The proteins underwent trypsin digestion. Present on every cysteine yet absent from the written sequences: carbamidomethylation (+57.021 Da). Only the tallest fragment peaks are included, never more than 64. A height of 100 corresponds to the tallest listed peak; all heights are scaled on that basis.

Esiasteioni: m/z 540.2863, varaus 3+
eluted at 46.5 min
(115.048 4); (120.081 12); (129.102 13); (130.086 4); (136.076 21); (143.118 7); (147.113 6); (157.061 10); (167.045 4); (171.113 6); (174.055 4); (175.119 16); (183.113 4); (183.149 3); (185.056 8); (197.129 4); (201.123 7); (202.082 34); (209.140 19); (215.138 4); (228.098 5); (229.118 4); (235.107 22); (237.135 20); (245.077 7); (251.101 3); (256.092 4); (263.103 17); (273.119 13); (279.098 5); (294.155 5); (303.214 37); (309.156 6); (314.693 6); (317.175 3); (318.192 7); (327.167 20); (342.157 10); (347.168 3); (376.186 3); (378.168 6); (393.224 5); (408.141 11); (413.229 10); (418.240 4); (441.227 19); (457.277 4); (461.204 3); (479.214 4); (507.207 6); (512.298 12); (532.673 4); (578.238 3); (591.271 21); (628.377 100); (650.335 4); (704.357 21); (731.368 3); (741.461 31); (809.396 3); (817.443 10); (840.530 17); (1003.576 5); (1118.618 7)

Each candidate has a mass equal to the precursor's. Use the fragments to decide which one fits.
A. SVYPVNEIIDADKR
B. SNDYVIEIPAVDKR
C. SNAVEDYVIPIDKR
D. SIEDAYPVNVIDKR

C = SNAVEDYVIPIDKR. Series b and y, matched ions: 3 for A, 4 for B, 10 for C and 4 for D.

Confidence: near certain, 99%
Ion assignments:
mz,ion
175.119,y1+
303.214,y2+
418.240,y3+
628.377,y5+
314.693,y5++
741.461,y6+
840.530,y7+
1118.618,y9+
202.082,b2+
273.119,b3+
185.056,b2-NH3+
256.092,b3-NH3+
143.118,int AV-CO
171.113,int AV
201.123,int VE-CO
229.118,int VE
245.077,int ED
251.101,int DY-CO
279.098,int DY
378.168,int DYV
408.141,int EDY
507.207,int VEDY
136.076,imm. Y